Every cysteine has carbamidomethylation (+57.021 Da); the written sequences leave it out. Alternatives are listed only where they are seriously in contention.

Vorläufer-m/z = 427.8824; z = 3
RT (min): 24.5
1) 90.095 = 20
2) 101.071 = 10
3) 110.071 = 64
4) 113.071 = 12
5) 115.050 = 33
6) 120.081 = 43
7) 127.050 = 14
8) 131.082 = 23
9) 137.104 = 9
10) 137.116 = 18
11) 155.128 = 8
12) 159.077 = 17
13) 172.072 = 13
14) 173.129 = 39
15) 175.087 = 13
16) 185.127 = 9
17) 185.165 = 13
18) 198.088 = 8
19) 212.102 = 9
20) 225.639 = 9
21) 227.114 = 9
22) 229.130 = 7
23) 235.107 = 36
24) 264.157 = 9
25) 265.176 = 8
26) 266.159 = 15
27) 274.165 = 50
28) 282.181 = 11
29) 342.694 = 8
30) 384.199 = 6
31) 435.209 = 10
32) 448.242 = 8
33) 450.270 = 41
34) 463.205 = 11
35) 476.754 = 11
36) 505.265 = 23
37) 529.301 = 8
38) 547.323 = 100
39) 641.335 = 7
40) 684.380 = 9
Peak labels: y1 at 185.127, y2 at 282.181, y4 at 450.270, y4++ at 225.639, y5 at 547.323, y5++ at 274.165, y6 at 684.380, y6++ at 342.694, y8++ at 448.242, y9++ at 476.754, y10++ at 505.265, b2 at 115.050, b3 at 172.072, internal GT-CO at 131.082, internal GT at 159.077, internal PN at 212.102, immonium H at 110.071
Proposed peptides:
1) GGGTGGPNHPPAPR(+10.01) | almost certain, 99%
Chemical formula: C47[13C]6H82N16[15N]4O17
Calculated monoisotopic mass: 1280.6250 Da
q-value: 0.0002
Residues the ladder does not order: P7-N8, P11-A12

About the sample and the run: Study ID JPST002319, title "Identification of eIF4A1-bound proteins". Sample source (organism): Homo sapiens. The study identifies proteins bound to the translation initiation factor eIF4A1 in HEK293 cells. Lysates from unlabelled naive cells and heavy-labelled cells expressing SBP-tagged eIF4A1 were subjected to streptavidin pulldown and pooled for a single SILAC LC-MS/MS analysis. SILAC labelling (light naive, heavy SBP-eIF4A1); streptavidin pulldown from lysates; pulldowns pooled; LC-MS/MS on Q Exactive. Sample details: strain: HEK293; material: cells; extract: streptavidin pulldown; silac mix: light naive cells vs heavy SBP-tagged eIF4A1-expressing cells. Proteins were cut into peptides with trypsin. Mass spectrometer used: Q Exactive.